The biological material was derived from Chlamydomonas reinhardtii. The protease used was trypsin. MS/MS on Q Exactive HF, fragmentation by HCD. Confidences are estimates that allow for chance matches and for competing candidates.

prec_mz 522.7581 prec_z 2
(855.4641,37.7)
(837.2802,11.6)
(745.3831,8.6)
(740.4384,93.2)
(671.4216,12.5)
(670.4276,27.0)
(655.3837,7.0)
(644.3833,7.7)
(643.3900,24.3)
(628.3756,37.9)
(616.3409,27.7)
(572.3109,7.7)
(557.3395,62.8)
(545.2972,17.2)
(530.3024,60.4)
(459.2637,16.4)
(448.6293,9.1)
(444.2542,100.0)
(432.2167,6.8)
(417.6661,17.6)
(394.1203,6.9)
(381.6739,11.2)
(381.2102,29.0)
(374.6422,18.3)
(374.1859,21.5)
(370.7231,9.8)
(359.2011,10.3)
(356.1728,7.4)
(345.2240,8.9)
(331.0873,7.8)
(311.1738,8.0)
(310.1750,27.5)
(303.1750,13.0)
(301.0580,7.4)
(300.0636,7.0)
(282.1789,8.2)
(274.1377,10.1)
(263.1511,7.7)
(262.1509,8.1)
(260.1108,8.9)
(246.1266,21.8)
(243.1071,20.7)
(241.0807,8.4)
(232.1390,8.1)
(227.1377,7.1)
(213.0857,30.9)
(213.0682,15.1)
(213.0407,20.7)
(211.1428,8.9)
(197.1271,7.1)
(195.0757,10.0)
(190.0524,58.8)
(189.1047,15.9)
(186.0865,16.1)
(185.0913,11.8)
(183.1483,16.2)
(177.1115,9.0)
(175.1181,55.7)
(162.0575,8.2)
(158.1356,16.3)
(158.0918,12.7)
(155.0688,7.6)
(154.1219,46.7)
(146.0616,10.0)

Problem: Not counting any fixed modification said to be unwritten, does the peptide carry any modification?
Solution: Yes, namely acetylation on the N-terminus and oxidation on M1.

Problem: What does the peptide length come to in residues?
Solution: Residue count: 9.

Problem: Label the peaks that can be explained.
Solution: 158.0918: y1-NH3+, 162.0575: a1+, 175.1181: y1+, 190.0524: b1+, 232.1390: y2+, 241.0807: b2-CH4SO+, 282.1789: int PIA, 345.2240: y3+, 370.7231: y7++, 459.2637: y4+, 530.3024: y5+, 643.3900: y6+, 740.4384: y7+, 855.4641: y8+

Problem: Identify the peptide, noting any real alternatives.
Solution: [+42.0106]-M[+15.9949]DPIANLGR (firm, 99%)